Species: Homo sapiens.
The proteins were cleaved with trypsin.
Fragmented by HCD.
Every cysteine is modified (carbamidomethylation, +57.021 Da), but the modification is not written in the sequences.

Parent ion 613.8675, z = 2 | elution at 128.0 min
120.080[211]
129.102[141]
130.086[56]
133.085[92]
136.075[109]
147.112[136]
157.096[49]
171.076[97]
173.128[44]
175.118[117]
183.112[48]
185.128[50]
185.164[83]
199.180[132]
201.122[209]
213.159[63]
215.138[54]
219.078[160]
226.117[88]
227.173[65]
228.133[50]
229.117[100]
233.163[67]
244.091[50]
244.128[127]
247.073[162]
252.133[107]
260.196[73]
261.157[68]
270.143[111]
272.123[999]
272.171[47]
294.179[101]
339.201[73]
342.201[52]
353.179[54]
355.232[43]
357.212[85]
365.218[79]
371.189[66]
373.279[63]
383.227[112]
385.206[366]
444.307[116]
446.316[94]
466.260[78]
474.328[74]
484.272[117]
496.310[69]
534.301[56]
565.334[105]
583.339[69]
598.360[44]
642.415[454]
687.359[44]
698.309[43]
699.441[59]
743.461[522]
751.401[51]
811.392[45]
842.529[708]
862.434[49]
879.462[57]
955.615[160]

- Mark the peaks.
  {"147.112": "y1 +K", "260.196": "y2 +L", "373.279": "y3 +I", "474.328": "y4 +T", "642.415": "y6 +PA", "743.461": "y7 +T", "842.529": "y8 +V", "955.615": "y9 +I", "272.123": "b2 +[Carbamyl]-DL", "385.206": "b3 +I", "484.272": "b4 +V", "129.102": "y1-H2O", "130.086": "y1-NH3", "466.260": "b4-H2O", "244.128": "a2", "357.212": "a3", "173.128": "int VT-CO", "183.112": "int VT-H2O", "185.164": "int IV-CO", "199.180": "int LI-CO", "201.122": "int VT", "213.159": "int IV", "215.138": "int TI", "227.173": "int LI", "252.133": "int TPA-H2O", "270.143": "int TPA", "371.189": "int TPAT", "383.227": "int PATI", "496.310": "int PATIL"}

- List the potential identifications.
  [Carbamyl]-DLIVTPATILK
Probability correct: 0.99

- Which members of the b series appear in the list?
  b2, b3 and b4.